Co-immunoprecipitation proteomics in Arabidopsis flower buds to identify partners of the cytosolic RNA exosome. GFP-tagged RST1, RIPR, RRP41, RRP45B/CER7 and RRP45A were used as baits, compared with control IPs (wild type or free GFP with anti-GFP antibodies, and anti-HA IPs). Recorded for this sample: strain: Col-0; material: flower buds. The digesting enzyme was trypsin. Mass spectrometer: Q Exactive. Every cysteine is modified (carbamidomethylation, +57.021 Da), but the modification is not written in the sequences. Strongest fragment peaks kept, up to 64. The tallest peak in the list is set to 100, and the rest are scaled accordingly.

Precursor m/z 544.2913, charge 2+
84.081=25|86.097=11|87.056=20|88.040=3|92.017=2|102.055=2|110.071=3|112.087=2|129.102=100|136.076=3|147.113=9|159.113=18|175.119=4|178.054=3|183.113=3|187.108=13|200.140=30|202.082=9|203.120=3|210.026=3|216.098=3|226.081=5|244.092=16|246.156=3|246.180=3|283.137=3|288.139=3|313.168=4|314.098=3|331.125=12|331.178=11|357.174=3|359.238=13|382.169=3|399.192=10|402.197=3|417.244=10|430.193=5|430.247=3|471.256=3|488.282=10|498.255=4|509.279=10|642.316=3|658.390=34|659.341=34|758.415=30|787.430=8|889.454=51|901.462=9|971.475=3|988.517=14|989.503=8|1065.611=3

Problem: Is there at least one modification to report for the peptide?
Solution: No, none to report.

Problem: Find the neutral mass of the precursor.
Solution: With 1.00728 as the proton mass, (m/z − 1.00728) × 2 = 1086.568 Da.

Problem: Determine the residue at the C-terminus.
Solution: K (lysine).

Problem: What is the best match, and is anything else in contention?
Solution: VSNELGAGNVK (very high)

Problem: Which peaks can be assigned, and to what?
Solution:
| m/z | ion |
|---|---|
| 84.08 | imm. K-NH3 |
| 86.10 | imm. L/I |
| 87.06 | imm. N |
| 102.06 | imm. E |
| 129.10 | y(1)-H2O |
| 147.11 | y(1) |
| 159.11 | a(2) |
| 187.11 | b(2) |
| 246.18 | y(2) |
| 283.14 | b(3)-H2O |
| 331.13 | internal SNE |
| 357.17 | internal NEL |
| 402.20 | a(4) |
| 417.24 | y(4) |
| 430.19 | b(4) |
| 471.26 | y(5)-NH3 |
| 488.28 | y(5) |
| 658.39 | y(7) |
| 787.43 | y(8) |
| 901.46 | y(9) |
| 971.48 | y(10)-NH3 |
| 988.52 | y(10) |
Probably co-isolated: AKMVNADLAR, 2+, precursor 544.80. Ions: y(1) 175.12, b(2) 200.14, y(2) 246.16, b(3) 331.18, y(3) 359.24, b(4) 430.25, y(7) 758.42, y(8) 889.45